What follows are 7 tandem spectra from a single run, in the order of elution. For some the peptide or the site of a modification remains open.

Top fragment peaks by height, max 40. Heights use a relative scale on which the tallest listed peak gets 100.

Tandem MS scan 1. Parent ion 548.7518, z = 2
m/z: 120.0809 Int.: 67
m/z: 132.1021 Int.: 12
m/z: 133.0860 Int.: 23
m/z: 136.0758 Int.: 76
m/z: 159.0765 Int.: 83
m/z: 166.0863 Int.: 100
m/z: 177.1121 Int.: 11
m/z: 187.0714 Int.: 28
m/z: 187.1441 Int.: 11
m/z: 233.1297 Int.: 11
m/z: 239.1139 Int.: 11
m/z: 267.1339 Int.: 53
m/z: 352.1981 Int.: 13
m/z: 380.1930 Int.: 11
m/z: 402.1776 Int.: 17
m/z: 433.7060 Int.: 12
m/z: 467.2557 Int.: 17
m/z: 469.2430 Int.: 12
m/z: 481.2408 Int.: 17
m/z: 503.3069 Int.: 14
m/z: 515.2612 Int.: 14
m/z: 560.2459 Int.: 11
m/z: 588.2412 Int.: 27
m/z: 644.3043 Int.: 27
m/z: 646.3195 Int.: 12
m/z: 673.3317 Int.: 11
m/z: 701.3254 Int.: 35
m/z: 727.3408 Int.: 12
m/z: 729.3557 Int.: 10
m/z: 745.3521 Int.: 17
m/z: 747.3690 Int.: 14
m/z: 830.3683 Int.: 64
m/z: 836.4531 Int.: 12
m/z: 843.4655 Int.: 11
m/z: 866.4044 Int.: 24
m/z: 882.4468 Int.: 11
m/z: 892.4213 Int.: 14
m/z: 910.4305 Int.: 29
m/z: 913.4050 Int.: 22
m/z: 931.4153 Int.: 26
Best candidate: DAYTHLETF
Certainty: 99%
Mods: none; Chemical formula: C50H69N11O17; Mass error: +1.6 ppm; Measured neutral mass: 1095.489 Da
Explained peaks:
m/z: 120.0809 Int.: 67 (immonium F)
m/z: 132.1021 Int.: 12 (unassigned)
m/z: 133.0860 Int.: 23 (unassigned)
m/z: 136.0758 Int.: 76 (immonium Y)
m/z: 159.0765 Int.: 83 (a2)
m/z: 166.0863 Int.: 100 (y1)
m/z: 177.1121 Int.: 11 (unassigned)
m/z: 187.0714 Int.: 28 (b2)
m/z: 187.1441 Int.: 11 (unassigned)
m/z: 233.1297 Int.: 11 (unassigned)
m/z: 239.1139 Int.: 11 (int TH)
m/z: 267.1339 Int.: 53 (y2)
m/z: 352.1981 Int.: 13 (int THL)
m/z: 380.1930 Int.: 11 (int HLE)
m/z: 402.1776 Int.: 17 (int YTH)
m/z: 433.7060 Int.: 12 (unassigned)
m/z: 467.2557 Int.: 17 (unassigned)
m/z: 469.2430 Int.: 12 (unassigned)
m/z: 481.2408 Int.: 17 (int THLE)
m/z: 503.3069 Int.: 14 (unassigned)
m/z: 515.2612 Int.: 14 (int YTHL)
m/z: 560.2459 Int.: 11 (a5)
m/z: 588.2412 Int.: 27 (b5)
m/z: 644.3043 Int.: 27 (unassigned)
m/z: 646.3195 Int.: 12 (y5)
m/z: 673.3317 Int.: 11 (a6)
m/z: 701.3254 Int.: 35 (b6)
m/z: 727.3408 Int.: 12 (unassigned)
m/z: 729.3557 Int.: 10 (y6-H2O)
m/z: 745.3521 Int.: 17 (unassigned)
m/z: 747.3690 Int.: 14 (y6)
m/z: 830.3683 Int.: 64 (b7)
m/z: 836.4531 Int.: 12 (unassigned)
m/z: 843.4655 Int.: 11 (unassigned)
m/z: 866.4044 Int.: 24 (unassigned)
m/z: 882.4468 Int.: 11 (unassigned)
m/z: 892.4213 Int.: 14 (y7-H2O)
m/z: 910.4305 Int.: 29 (y7)
m/z: 913.4050 Int.: 22 (b8-H2O)
m/z: 931.4153 Int.: 26 (b8)

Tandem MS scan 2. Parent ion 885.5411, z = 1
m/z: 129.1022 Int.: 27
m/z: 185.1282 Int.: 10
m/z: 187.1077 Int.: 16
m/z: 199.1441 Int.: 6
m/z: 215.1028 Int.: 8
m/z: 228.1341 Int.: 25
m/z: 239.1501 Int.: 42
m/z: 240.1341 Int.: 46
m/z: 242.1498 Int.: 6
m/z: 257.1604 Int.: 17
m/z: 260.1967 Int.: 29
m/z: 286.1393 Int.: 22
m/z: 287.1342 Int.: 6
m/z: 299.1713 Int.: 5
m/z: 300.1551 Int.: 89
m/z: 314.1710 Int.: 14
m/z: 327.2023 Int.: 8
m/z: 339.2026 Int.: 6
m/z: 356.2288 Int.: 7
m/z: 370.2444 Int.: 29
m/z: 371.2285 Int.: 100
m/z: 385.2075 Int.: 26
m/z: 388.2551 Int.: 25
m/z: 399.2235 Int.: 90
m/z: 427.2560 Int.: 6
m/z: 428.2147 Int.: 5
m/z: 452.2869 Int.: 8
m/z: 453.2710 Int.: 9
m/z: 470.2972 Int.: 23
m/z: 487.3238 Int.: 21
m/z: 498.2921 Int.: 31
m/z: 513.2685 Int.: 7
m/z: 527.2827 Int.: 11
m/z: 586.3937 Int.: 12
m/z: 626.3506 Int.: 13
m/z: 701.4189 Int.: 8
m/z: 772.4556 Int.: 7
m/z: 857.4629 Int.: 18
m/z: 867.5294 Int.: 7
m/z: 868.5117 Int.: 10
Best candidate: LADVVQKL
Certainty: 99%
Mods: none; Chemical formula: C40H72N10O12; Mass error: +0.8 ppm; Measured neutral mass: 884.534 Da
Explained peaks:
m/z: 129.1022 Int.: 27 (unassigned)
m/z: 185.1282 Int.: 10 (b2)
m/z: 187.1077 Int.: 16 (int DV-CO)
m/z: 199.1441 Int.: 6 (int VV)
m/z: 215.1028 Int.: 8 (int DV)
m/z: 228.1341 Int.: 25 (int VQ)
m/z: 239.1501 Int.: 42 (unassigned)
m/z: 240.1341 Int.: 46 (unassigned)
m/z: 242.1498 Int.: 6 (unassigned)
m/z: 257.1604 Int.: 17 (int QK)
m/z: 260.1967 Int.: 29 (y2)
m/z: 286.1393 Int.: 22 (int ADV)
m/z: 287.1342 Int.: 6 (unassigned)
m/z: 299.1713 Int.: 5 (unassigned)
m/z: 300.1551 Int.: 89 (b3)
m/z: 314.1710 Int.: 14 (int DVV)
m/z: 327.2023 Int.: 8 (int VVQ)
m/z: 339.2026 Int.: 6 (unassigned)
m/z: 356.2288 Int.: 7 (int VQK)
m/z: 370.2444 Int.: 29 (y3-H2O)
m/z: 371.2285 Int.: 100 (a4)
m/z: 385.2075 Int.: 26 (int ADVV)
m/z: 388.2551 Int.: 25 (y3)
m/z: 399.2235 Int.: 90 (b4)
m/z: 427.2560 Int.: 6 (unassigned)
m/z: 428.2147 Int.: 5 (unassigned)
m/z: 452.2869 Int.: 8 (unassigned)
m/z: 453.2710 Int.: 9 (unassigned)
m/z: 470.2972 Int.: 23 (y4-NH3)
m/z: 487.3238 Int.: 21 (y4)
m/z: 498.2921 Int.: 31 (b5)
m/z: 513.2685 Int.: 7 (unassigned)
m/z: 527.2827 Int.: 11 (unassigned)
m/z: 586.3937 Int.: 12 (y5)
m/z: 626.3506 Int.: 13 (b6)
m/z: 701.4189 Int.: 8 (y6)
m/z: 772.4556 Int.: 7 (y7)
m/z: 857.4629 Int.: 18 (unassigned)
m/z: 867.5294 Int.: 7 (prec-H2O)
m/z: 868.5117 Int.: 10 (prec-NH3)

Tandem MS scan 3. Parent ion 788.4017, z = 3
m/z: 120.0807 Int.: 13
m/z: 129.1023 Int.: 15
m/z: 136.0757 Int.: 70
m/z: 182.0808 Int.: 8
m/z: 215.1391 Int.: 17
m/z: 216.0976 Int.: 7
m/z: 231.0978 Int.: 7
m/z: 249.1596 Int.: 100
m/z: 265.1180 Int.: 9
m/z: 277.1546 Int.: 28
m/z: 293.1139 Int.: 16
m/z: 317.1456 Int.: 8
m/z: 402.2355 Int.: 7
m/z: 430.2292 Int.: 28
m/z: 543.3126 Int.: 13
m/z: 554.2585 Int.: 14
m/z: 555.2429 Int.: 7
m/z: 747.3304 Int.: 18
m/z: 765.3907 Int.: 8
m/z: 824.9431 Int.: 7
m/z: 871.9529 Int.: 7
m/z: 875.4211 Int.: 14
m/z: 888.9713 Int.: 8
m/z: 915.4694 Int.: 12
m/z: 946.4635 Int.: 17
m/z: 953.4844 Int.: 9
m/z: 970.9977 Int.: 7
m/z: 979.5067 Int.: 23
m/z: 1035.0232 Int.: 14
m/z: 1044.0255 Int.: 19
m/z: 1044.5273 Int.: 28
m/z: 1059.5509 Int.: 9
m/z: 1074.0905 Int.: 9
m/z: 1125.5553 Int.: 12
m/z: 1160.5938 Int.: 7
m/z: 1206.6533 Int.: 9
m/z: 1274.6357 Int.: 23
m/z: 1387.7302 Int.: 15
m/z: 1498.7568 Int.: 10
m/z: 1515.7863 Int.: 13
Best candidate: IYEGASNIQLNTIAKHIDAEY
Certainty: 99%
Mods: none; Chemical formula: C105H163N27O35; Mass error: +1.2 ppm; Measured neutral mass: 2362.183 Da
Explained peaks:
m/z: 120.0807 Int.: 13 (unassigned)
m/z: 129.1023 Int.: 15 (unassigned)
m/z: 136.0757 Int.: 70 (immonium Y)
m/z: 182.0808 Int.: 8 (y1)
m/z: 215.1391 Int.: 17 (int TI)
m/z: 216.0976 Int.: 7 (int NT)
m/z: 231.0978 Int.: 7 (unassigned)
m/z: 249.1596 Int.: 100 (a2)
m/z: 265.1180 Int.: 9 (unassigned)
m/z: 277.1546 Int.: 28 (b2)
m/z: 293.1139 Int.: 16 (y2-H2O)
m/z: 317.1456 Int.: 8 (unassigned)
m/z: 402.2355 Int.: 7 (unassigned)
m/z: 430.2292 Int.: 28 (unassigned)
m/z: 543.3126 Int.: 13 (unassigned)
m/z: 554.2585 Int.: 14 (unassigned)
m/z: 555.2429 Int.: 7 (unassigned)
m/z: 747.3304 Int.: 18 (y6)
m/z: 765.3907 Int.: 8 (unassigned)
m/z: 824.9431 Int.: 7 (unassigned)
m/z: 871.9529 Int.: 7 (y15++)
m/z: 875.4211 Int.: 14 (y7)
m/z: 888.9713 Int.: 8 (unassigned)
m/z: 915.4694 Int.: 12 (y16++)
m/z: 946.4635 Int.: 17 (y8)
m/z: 953.4844 Int.: 9 (unassigned)
m/z: 970.9977 Int.: 7 (y18-NH3++)
m/z: 979.5067 Int.: 23 (y18++)
m/z: 1035.0232 Int.: 14 (y19-H2O++)
m/z: 1044.0255 Int.: 19 (y19++)
m/z: 1044.5273 Int.: 28 (y19++ 13C)
m/z: 1059.5509 Int.: 9 (y9)
m/z: 1074.0905 Int.: 9 (unassigned)
m/z: 1125.5553 Int.: 12 (y20++)
m/z: 1160.5938 Int.: 7 (y10)
m/z: 1206.6533 Int.: 9 (unassigned)
m/z: 1274.6357 Int.: 23 (y11)
m/z: 1387.7302 Int.: 15 (y12)
m/z: 1498.7568 Int.: 10 (y13-NH3)
m/z: 1515.7863 Int.: 13 (y13)

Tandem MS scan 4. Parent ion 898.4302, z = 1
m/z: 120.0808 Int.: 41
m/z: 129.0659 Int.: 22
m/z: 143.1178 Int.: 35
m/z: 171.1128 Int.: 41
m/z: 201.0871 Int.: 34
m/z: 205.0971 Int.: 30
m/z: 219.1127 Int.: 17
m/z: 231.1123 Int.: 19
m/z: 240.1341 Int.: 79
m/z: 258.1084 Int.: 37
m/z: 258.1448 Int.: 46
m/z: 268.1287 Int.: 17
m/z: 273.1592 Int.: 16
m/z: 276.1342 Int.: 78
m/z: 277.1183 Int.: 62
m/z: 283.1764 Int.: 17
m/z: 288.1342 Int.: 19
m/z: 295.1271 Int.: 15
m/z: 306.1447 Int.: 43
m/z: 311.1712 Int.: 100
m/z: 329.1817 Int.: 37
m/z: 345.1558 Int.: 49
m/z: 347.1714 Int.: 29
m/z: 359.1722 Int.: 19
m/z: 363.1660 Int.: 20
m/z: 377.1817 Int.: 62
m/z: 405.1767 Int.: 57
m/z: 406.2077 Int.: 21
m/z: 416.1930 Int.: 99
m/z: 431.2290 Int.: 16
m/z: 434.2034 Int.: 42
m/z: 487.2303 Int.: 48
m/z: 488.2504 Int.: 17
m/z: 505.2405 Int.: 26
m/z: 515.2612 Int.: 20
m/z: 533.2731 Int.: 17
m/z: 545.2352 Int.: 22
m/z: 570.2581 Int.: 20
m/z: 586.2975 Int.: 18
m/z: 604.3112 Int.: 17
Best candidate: AVSAFGAEF
Certainty: 99%
Mods: none; Chemical formula: C42H59N9O13; Mass error: -0.3 ppm; Measured neutral mass: 897.423 Da
Explained peaks:
m/z: 120.0808 Int.: 41 (immonium F)
m/z: 129.0659 Int.: 22 (unassigned)
m/z: 143.1178 Int.: 35 (a2)
m/z: 171.1128 Int.: 41 (b2)
m/z: 201.0871 Int.: 34 (unassigned)
m/z: 205.0971 Int.: 30 (unassigned)
m/z: 219.1127 Int.: 17 (unassigned)
m/z: 231.1123 Int.: 19 (unassigned)
m/z: 240.1341 Int.: 79 (unassigned)
m/z: 258.1084 Int.: 37 (int GAE)
m/z: 258.1448 Int.: 46 (b3)
m/z: 268.1287 Int.: 17 (unassigned)
m/z: 273.1592 Int.: 16 (unassigned)
m/z: 276.1342 Int.: 78 (int AFG)
m/z: 277.1183 Int.: 62 (y2-H2O)
m/z: 283.1764 Int.: 17 (unassigned)
m/z: 288.1342 Int.: 19 (int SAF-H2O)
m/z: 295.1271 Int.: 15 (y2)
m/z: 306.1447 Int.: 43 (int SAF)
m/z: 311.1712 Int.: 100 (b4-H2O)
m/z: 329.1817 Int.: 37 (b4)
m/z: 345.1558 Int.: 49 (unassigned)
m/z: 347.1714 Int.: 29 (int AFGA)
m/z: 359.1722 Int.: 19 (unassigned)
m/z: 363.1660 Int.: 20 (int SAFG)
m/z: 377.1817 Int.: 62 (unassigned)
m/z: 405.1767 Int.: 57 (y4-H2O)
m/z: 406.2077 Int.: 21 (unassigned)
m/z: 416.1930 Int.: 99 (unassigned)
m/z: 431.2290 Int.: 16 (unassigned)
m/z: 434.2034 Int.: 42 (unassigned)
m/z: 487.2303 Int.: 48 (unassigned)
m/z: 488.2504 Int.: 17 (unassigned)
m/z: 505.2405 Int.: 26 (unassigned)
m/z: 515.2612 Int.: 20 (b6-H2O)
m/z: 533.2731 Int.: 17 (b6)
m/z: 545.2352 Int.: 22 (unassigned)
m/z: 570.2581 Int.: 20 (y5)
m/z: 586.2975 Int.: 18 (b7-H2O)
m/z: 604.3112 Int.: 17 (b7)

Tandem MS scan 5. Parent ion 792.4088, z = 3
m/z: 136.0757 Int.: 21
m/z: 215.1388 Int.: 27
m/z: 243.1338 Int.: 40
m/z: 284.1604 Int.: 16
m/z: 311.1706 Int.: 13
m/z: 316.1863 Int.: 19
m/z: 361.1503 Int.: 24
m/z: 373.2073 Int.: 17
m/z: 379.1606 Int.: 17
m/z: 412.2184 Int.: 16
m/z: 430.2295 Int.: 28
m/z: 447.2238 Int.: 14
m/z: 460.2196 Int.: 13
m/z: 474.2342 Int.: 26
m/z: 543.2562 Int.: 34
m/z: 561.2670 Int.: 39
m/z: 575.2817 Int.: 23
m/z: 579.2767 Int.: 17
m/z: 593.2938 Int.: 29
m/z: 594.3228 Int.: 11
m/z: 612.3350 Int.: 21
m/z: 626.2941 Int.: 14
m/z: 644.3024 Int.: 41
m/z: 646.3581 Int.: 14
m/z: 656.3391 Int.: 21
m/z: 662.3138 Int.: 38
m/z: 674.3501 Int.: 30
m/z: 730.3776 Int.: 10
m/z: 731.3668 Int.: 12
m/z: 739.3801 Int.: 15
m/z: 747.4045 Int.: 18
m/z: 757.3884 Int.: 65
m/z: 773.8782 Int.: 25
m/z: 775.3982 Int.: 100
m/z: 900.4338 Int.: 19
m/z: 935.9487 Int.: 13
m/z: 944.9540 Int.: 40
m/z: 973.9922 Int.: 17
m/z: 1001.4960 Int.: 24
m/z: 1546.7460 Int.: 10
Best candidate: IDEVDKIGRGYQGDPSSALLEL
Certainty: 60%
Also possible: none of these [40%]
Measured neutral mass: 2374.205 Da
Explained peaks:
m/z: 136.0757 Int.: 21 (immonium Y)
m/z: 215.1388 Int.: 27 (unassigned)
m/z: 243.1338 Int.: 40 (y2-H2O)
m/z: 284.1604 Int.: 16 (unassigned)
m/z: 311.1706 Int.: 13 (unassigned)
m/z: 316.1863 Int.: 19 (unassigned)
m/z: 361.1503 Int.: 24 (unassigned)
m/z: 373.2073 Int.: 17 (unassigned)
m/z: 379.1606 Int.: 17 (unassigned)
m/z: 412.2184 Int.: 16 (unassigned)
m/z: 430.2295 Int.: 28 (unassigned)
m/z: 447.2238 Int.: 14 (unassigned)
m/z: 460.2196 Int.: 13 (unassigned)
m/z: 474.2342 Int.: 26 (unassigned)
m/z: 543.2562 Int.: 34 (unassigned)
m/z: 561.2670 Int.: 39 (unassigned)
m/z: 575.2817 Int.: 23 (unassigned)
m/z: 579.2767 Int.: 17 (unassigned)
m/z: 593.2938 Int.: 29 (unassigned)
m/z: 594.3228 Int.: 11 (unassigned)
m/z: 612.3350 Int.: 21 (unassigned)
m/z: 626.2941 Int.: 14 (unassigned)
m/z: 644.3024 Int.: 41 (unassigned)
m/z: 646.3581 Int.: 14 (unassigned)
m/z: 656.3391 Int.: 21 (unassigned)
m/z: 662.3138 Int.: 38 (unassigned)
m/z: 674.3501 Int.: 30 (unassigned)
m/z: 730.3776 Int.: 10 (unassigned)
m/z: 731.3668 Int.: 12 (unassigned)
m/z: 739.3801 Int.: 15 (unassigned)
m/z: 747.4045 Int.: 18 (unassigned)
m/z: 757.3884 Int.: 65 (unassigned)
m/z: 773.8782 Int.: 25 (b14++)
m/z: 775.3982 Int.: 100 (unassigned)
m/z: 900.4338 Int.: 19 (b17-H2O++)
m/z: 935.9487 Int.: 13 (b18-H2O++)
m/z: 944.9540 Int.: 40 (b18++)
m/z: 973.9922 Int.: 17 (unassigned)
m/z: 1001.4960 Int.: 24 (y10)
m/z: 1546.7460 Int.: 10 (b14)

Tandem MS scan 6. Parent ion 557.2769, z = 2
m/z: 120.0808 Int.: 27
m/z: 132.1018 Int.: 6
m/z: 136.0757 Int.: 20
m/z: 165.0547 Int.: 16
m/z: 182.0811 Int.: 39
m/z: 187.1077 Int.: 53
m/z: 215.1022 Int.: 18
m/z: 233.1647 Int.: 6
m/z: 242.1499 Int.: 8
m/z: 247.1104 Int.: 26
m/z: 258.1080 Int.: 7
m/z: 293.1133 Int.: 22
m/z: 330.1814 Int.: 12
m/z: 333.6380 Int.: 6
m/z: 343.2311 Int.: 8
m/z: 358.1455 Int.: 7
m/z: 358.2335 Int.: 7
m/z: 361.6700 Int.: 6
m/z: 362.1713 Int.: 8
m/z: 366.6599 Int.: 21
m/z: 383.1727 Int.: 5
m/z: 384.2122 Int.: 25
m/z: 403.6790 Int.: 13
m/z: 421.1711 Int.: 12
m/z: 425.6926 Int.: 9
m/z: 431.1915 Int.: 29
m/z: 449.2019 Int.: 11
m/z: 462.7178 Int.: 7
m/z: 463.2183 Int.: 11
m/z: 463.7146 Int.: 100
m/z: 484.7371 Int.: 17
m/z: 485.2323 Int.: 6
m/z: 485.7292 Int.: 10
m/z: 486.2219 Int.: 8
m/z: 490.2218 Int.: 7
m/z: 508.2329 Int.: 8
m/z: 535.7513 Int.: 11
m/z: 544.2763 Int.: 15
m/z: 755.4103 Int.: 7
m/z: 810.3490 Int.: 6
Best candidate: DVFSIIQEY
Certainty: 99%
Mods: none; Chemical formula: C52H76N10O17; Mass error: +0.2 ppm; Measured neutral mass: 1112.539 Da
Explained peaks:
m/z: 120.0808 Int.: 27 (immonium F)
m/z: 132.1018 Int.: 6 (unassigned)
m/z: 136.0757 Int.: 20 (immonium Y)
m/z: 165.0547 Int.: 16 (unassigned)
m/z: 182.0811 Int.: 39 (y1)
m/z: 187.1077 Int.: 53 (a2)
m/z: 215.1022 Int.: 18 (b2)
m/z: 233.1647 Int.: 6 (unassigned)
m/z: 242.1499 Int.: 8 (unassigned)
m/z: 247.1104 Int.: 26 (unassigned)
m/z: 258.1080 Int.: 7 (unassigned)
m/z: 293.1133 Int.: 22 (y2-H2O)
m/z: 330.1814 Int.: 12 (unassigned)
m/z: 333.6380 Int.: 6 (unassigned)
m/z: 343.2311 Int.: 8 (unassigned)
m/z: 358.1455 Int.: 7 (unassigned)
m/z: 358.2335 Int.: 7 (unassigned)
m/z: 361.6700 Int.: 6 (unassigned)
m/z: 362.1713 Int.: 8 (b3)
m/z: 366.6599 Int.: 21 (unassigned)
m/z: 383.1727 Int.: 5 (unassigned)
m/z: 384.2122 Int.: 25 (unassigned)
m/z: 403.6790 Int.: 13 (unassigned)
m/z: 421.1711 Int.: 12 (y3-H2O)
m/z: 425.6926 Int.: 9 (unassigned)
m/z: 431.1915 Int.: 29 (b4-H2O)
m/z: 449.2019 Int.: 11 (b4)
m/z: 462.7178 Int.: 7 (unassigned)
m/z: 463.2183 Int.: 11 (unassigned)
m/z: 463.7146 Int.: 100 (unassigned)
m/z: 484.7371 Int.: 17 (unassigned)
m/z: 485.2323 Int.: 6 (unassigned)
m/z: 485.7292 Int.: 10 (unassigned)
m/z: 486.2219 Int.: 8 (unassigned)
m/z: 490.2218 Int.: 7 (unassigned)
m/z: 508.2329 Int.: 8 (unassigned)
m/z: 535.7513 Int.: 11 (unassigned)
m/z: 544.2763 Int.: 15 (b5-H2O)
m/z: 755.4103 Int.: 7 (unassigned)
m/z: 810.3490 Int.: 6 (unassigned)

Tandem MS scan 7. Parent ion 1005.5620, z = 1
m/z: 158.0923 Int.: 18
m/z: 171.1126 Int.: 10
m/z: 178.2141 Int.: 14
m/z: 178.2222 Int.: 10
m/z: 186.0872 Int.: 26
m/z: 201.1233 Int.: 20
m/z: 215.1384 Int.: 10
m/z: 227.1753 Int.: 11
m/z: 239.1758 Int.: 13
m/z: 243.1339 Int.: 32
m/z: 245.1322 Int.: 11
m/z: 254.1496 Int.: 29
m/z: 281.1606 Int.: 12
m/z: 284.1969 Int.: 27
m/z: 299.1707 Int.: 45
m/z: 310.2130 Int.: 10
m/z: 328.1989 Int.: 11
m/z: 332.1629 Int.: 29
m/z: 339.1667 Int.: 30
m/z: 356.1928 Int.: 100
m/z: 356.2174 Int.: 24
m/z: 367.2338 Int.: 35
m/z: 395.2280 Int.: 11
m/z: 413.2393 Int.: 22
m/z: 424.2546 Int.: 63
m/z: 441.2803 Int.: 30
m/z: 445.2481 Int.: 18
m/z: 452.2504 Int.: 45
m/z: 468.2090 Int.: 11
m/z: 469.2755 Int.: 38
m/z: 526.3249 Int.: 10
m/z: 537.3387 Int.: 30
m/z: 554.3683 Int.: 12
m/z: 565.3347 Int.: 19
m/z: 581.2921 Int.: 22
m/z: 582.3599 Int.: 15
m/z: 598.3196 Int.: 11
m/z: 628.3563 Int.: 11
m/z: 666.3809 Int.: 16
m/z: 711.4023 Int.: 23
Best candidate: NALGLLELY
Certainty: 99%
Mods: none; Chemical formula: C47H76N10O14; Mass error: +0.5 ppm; Measured neutral mass: 1004.555 Da
Explained peaks:
m/z: 158.0923 Int.: 18 (a2)
m/z: 171.1126 Int.: 10 (unassigned)
m/z: 178.2141 Int.: 14 (unassigned)
m/z: 178.2222 Int.: 10 (unassigned)
m/z: 186.0872 Int.: 26 (b2)
m/z: 201.1233 Int.: 20 (unassigned)
m/z: 215.1384 Int.: 10 (unassigned)
m/z: 227.1753 Int.: 11 (unassigned)
m/z: 239.1758 Int.: 13 (unassigned)
m/z: 243.1339 Int.: 32 (unassigned)
m/z: 245.1322 Int.: 11 (unassigned)
m/z: 254.1496 Int.: 29 (unassigned)
m/z: 281.1606 Int.: 12 (unassigned)
m/z: 284.1969 Int.: 27 (int LGL)
m/z: 299.1707 Int.: 45 (b3)
m/z: 310.2130 Int.: 10 (unassigned)
m/z: 328.1989 Int.: 11 (a4)
m/z: 332.1629 Int.: 29 (unassigned)
m/z: 339.1667 Int.: 30 (b4-NH3)
m/z: 356.1928 Int.: 100 (b4)
m/z: 356.2174 Int.: 24 (int LLE)
m/z: 367.2338 Int.: 35 (unassigned)
m/z: 395.2280 Int.: 11 (unassigned)
m/z: 413.2393 Int.: 22 (int GLLE)
m/z: 424.2546 Int.: 63 (unassigned)
m/z: 441.2803 Int.: 30 (a5)
m/z: 445.2481 Int.: 18 (unassigned)
m/z: 452.2504 Int.: 45 (b5-NH3)
m/z: 468.2090 Int.: 11 (unassigned)
m/z: 469.2755 Int.: 38 (b5)
m/z: 526.3249 Int.: 10 (unassigned)
m/z: 537.3387 Int.: 30 (unassigned)
m/z: 554.3683 Int.: 12 (a6)
m/z: 565.3347 Int.: 19 (b6-NH3)
m/z: 581.2921 Int.: 22 (unassigned)
m/z: 582.3599 Int.: 15 (b6)
m/z: 598.3196 Int.: 11 (unassigned)
m/z: 628.3563 Int.: 11 (unassigned)
m/z: 666.3809 Int.: 16 (unassigned)
m/z: 711.4023 Int.: 23 (b7)

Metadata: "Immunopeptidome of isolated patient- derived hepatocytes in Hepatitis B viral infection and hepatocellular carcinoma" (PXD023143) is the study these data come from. The sample derives from Homo sapiens. Sample conditions: extract: HLA-I bound peptides (immunoprecipitation). Protease: none. Acquired on Orbitrap Fusion Lumos with HCD.